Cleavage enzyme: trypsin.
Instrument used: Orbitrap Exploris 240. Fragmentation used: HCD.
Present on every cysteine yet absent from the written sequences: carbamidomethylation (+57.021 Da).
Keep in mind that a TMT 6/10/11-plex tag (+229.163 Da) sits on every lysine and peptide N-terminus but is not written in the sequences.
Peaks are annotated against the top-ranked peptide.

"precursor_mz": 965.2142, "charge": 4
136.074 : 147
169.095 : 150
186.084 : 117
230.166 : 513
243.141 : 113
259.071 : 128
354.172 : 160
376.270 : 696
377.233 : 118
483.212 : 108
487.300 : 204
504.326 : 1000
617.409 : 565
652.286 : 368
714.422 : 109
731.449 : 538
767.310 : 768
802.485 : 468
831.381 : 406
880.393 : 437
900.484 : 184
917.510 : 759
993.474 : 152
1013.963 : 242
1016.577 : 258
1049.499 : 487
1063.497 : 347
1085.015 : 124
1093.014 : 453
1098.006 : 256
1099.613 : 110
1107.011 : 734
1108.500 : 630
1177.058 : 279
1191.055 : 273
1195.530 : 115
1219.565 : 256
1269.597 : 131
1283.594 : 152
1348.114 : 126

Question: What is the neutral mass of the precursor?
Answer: 3856.828 Da, from (m/z − 1.00728) × 4.

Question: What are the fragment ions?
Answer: 136.074 (Imm-Y), 169.095 (internal-PA), 186.084 (internal-GQ), 230.166 (intact tag), 354.172 (internal-PAGQ), 376.270 (y1), 377.233 (b1), 483.212 (internal-PAGQE), 487.300 (y2-NH3), 504.326 (y2), 617.409 (y3), 652.286 (b3), 714.422 (y4-NH3), 731.449 (y4), 767.310 (b4), 802.485 (y5), 831.381 (b11++), 880.393 (b5), 900.484 (y6-NH3), 917.510 (y6), 993.474 (b6), 1013.963 (b16++), 1016.577 (y7), 1063.497 (b17++), 1098.006 (b18-H2O++), 1099.613 (y8-CH4SO), 1107.011 (b18++), 1108.500 (b7), 1191.055 (b20++), 1195.530 (b8), 1219.565 (b21++), 1283.594 (b22++), 1348.114 (b23++)

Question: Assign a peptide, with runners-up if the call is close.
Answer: FCDDILDSYFRPGPGGVSPAGQEM(ox)VDANLQK, confident, 99%

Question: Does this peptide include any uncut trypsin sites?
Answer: No site was missed.